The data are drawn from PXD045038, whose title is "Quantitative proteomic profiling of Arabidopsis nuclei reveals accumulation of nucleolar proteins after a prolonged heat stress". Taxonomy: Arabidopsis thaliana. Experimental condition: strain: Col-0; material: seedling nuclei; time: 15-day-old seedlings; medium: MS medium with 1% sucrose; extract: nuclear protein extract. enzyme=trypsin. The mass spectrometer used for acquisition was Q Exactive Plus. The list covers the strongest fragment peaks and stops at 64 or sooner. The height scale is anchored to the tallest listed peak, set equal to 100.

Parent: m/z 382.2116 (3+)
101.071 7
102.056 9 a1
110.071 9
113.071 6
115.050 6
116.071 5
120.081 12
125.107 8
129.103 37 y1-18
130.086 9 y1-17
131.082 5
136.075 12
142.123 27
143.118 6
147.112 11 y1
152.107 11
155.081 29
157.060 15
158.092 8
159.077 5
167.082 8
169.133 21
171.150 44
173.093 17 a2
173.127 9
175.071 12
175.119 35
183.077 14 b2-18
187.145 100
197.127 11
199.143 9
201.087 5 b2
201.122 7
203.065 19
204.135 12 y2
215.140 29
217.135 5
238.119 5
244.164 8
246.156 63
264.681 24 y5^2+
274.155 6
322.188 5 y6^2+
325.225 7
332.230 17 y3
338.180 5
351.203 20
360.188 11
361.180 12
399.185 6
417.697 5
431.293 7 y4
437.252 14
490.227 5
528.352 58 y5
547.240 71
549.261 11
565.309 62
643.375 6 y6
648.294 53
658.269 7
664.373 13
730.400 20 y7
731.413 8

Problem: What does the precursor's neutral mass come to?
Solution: 1143.613 Da, calculated as (m/z − 1.00728) × 3.

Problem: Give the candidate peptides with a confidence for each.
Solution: EATLSDPVKGK, probability 99%

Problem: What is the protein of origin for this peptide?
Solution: Isoflavone reductase homolog P3 (At1g75280, P52577), residues 38 to 48 (shared; other genes: 1).

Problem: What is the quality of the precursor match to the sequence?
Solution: m/z (calc) = 382.2118; error = -0.5 ppm.

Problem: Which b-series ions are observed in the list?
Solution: b2.

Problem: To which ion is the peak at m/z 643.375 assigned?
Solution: The peak at m/z 643.375 belongs to y6, i.e. the last 6 residues (DPVKGK), charge 1+.